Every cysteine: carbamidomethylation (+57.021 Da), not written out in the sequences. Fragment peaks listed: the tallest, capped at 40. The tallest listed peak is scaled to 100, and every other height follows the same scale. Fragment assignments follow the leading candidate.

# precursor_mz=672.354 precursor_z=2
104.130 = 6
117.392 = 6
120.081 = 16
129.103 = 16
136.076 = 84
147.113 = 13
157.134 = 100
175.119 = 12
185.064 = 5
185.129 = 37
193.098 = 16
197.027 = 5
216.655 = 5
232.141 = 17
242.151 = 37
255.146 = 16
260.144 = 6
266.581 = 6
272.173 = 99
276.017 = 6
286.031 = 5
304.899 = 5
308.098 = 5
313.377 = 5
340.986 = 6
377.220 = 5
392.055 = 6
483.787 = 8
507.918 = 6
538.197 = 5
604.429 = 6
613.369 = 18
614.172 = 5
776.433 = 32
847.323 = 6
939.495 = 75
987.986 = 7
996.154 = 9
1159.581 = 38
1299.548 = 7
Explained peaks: 136.076 is imm Y, 157.134 is a2, 175.119 is y1, 185.129 is b2, 242.151 is b3, 255.146 is y2-NH3, 272.173 is y2, 613.369 is y5, 776.433 is y6, 939.495 is y7, 1159.581 is y9
Candidates:
1) ALGYYYVLEPR: 99%
PTMs: none
Chemical formula: C65H94N14O17
Bond coverage: 7 of 10
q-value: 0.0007
Observed mass: 1342.693 Da

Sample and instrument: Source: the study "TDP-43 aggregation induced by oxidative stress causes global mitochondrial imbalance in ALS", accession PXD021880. The sample is from Mus musculus. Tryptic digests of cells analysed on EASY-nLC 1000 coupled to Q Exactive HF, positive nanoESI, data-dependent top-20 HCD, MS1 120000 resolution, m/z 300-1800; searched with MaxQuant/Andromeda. Proteolytic enzyme: trypsin. Run on Q Exactive HF. Processing: isotope clusters collapsed and converted to charge 1; other peaks left as measured.